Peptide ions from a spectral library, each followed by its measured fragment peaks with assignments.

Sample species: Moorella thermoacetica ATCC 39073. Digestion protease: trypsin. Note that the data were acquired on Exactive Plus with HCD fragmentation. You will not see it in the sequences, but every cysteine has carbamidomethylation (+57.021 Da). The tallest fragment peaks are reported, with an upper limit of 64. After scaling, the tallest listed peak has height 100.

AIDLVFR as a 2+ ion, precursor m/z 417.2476
69.0706 3
70.0431 2
70.0658 18
72.0814 14 V immonium
74.0607 2
84.0447 4
84.0813 13
86.0969 100 L/I immonium
87.0558 3
88.0397 2 D immonium
91.0580 3
102.0553 2
110.0715 5
111.1172 1
112.0872 3 R-NH3 immonium
115.0867 2
120.0808 13 F immonium
129.1022 8
130.0865 3
136.0755 47
141.1014 2
143.1176 2
147.1125 4
157.1333 67 a2
158.0921 4 y1-NH3
159.0917 1
173.1283 3
175.1187 19 y1
185.1283 14 b2
185.1636 3 internal-LV-CO
186.1224 3
193.0969 11
197.1281 8
201.1233 5 internal-ID-CO
205.0973 1
213.1593 2 internal-LV
225.1233 3
229.1176 6 internal-ID
232.1402 3
233.1641 4
244.1648 2
288.2018 2
300.1542 6 b3
305.1597 5 y2-NH3
322.1873 5 y2
328.1859 3 internal-DLV
345.2242 4
346.9735 4
347.1816 2
383.1739 5
397.5398 2
404.2267 1 y3-NH3
421.2552 8 y3
433.2095 1
447.2043 4
454.7163 2
489.7512 2
509.7623 2
518.7701 2
534.3389 13 y4
568.2739 1
572.3771 1
589.7863 2
649.3652 33 y5
Conf.: 99%

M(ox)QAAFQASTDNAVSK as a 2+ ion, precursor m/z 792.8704
120.0807 11 F immonium
129.1020 14 y1-H2O
130.0860 5 y1-NH3
147.1128 10 y1
165.0691 58
175.1191 5
184.0719 5
195.0762 6
212.1025 15 b2-CH4SO
216.1342 6 y2-H2O
234.1444 34 y2
238.0823 12
255.1071 8
258.0903 5 b2-H2O
259.0737 23 b2-NH3
266.1135 5
276.1012 83 b2
276.1332 9 internal-FQ
281.1238 4
283.1392 23 b3-CH4SO
299.1350 9
312.1007 3
326.1444 5
329.1270 5 b3-H2O
330.1118 5 b3-NH3
333.2128 15 y3
337.1494 9
347.1375 100 b3
354.1765 11 b4-CH4SO
383.1355 7
390.1793 4 a4
401.1405 3
401.1873 2
404.2489 11 y4
418.1726 40 b4
489.1934 5
501.2475 4 b5-CH4SO
518.2935 18 y5
519.2892 5
520.2204 4
537.2467 6
560.2346 5
565.2363 7
588.2608 4
629.2957 4
633.3248 9 y6
671.2626 8
693.3032 4 b6
734.3688 12 y7
735.3604 5
746.3228 4 b7-H2O
747.3170 5 b7-NH3
764.3352 5 b7
811.3149 4
821.3968 31 y8
835.3608 4
892.4348 42 y9
1002.4882 5 y10-H2O
1003.4696 24 y10-NH3
1020.4941 22 y10
1150.5410 4 y11-NH3
1167.5642 41 y11
1238.5997 34 y12
1309.6379 28 y13
Conf.: 99%

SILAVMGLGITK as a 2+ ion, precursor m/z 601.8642
84.0446 9
84.0810 18 K-NH3 immonium
86.0966 100 L/I immonium
87.0555 4
97.3464 5
101.0705 5
102.0547 10
110.0709 20
111.1166 2
112.0867 2
120.0804 30
127.0858 2
129.1017 24 y1-H2O
130.0855 5 y1-NH3
136.0750 18
143.1171 7 internal-AV-CO
147.1118 13 y1
155.0802 4
157.1324 9 internal-LA-CO
158.0917 4
159.0902 6
169.0962 4
169.1326 4
171.1117 5 internal-AV
171.1478 5
173.1276 61 a2
175.1178 21
183.1484 7
185.1274 12 internal-LA
185.1638 6
186.1218 2
187.1432 5 internal-IT-CO
197.1271 5 internal-IT-H2O
199.1791 6 internal-IL-CO
201.1223 52 b2
211.1425 4
215.1378 8 internal-IT
227.1740 4 internal-IL
228.1327 3 internal-GLG
229.1157 8
233.1641 4
242.1479 2
243.1325 4
248.1585 10 y2
261.1587 2
271.1743 4
284.1950 4 internal-LAV
288.2009 4
296.1946 3 b3-H2O
314.2052 21 b3
328.1857 4
353.2152 2
359.1721 4 internal-AVMG
385.2433 9 b4
418.2635 10 y4
444.2579 4
472.2546 2
588.3657 18 y6
719.4083 22 y7
775.4277 4
818.4750 18 y8
889.5177 15 y9
890.5085 3
1002.5980 12 y10
Conf.: 99%

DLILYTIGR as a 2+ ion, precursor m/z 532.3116
80.2703 2
84.0451 3
84.0814 4
86.0970 100 L/I immonium
88.0395 2 a1
97.3455 1
101.0713 2
102.0553 1
110.0716 13
112.0869 2 R-NH3 immonium
116.0706 2
120.0810 6
129.1024 6
130.0653 2
130.0866 1
136.0757 8 Y immonium
141.1024 2
143.1177 1
147.1131 2
157.1084 1 y1-H2O
158.0923 4 y1-NH3
159.0916 5
173.1286 2
175.1189 14 y1
183.1125 3
183.1488 2
185.1647 7
187.1440 2 internal-TI-CO
199.1805 14 internal-LI-CO
201.1233 62 a2
213.1599 3
215.1139 3 y2-NH3
215.1389 2 internal-TI
227.1751 6 internal-LI
229.1181 59 b2
232.1402 5 y2
247.1089 1 internal-YT-H2O
249.1595 2 internal-LY-CO
265.1195 2 internal-YT
277.1542 2 internal-LY
296.1959 1
297.1806 3
303.1777 2
314.2079 2 a3
328.1976 3 y3-NH3
342.2020 22 b3
345.2234 5 y3
360.1925 3 internal-LYT-H2O
378.2021 2 internal-LYT
429.2453 1 y4-NH3
446.2718 18 y4
466.2410 4
473.2737 1
579.3271 3
584.2128 2
591.3253 3 y5-H2O
592.3138 2 y5-NH3
609.3348 52 y5
670.4056 2
698.2970 1
704.4106 2 y6-H2O
722.4185 60 y6
835.5026 18 y7
850.4755 5
Conf.: 99%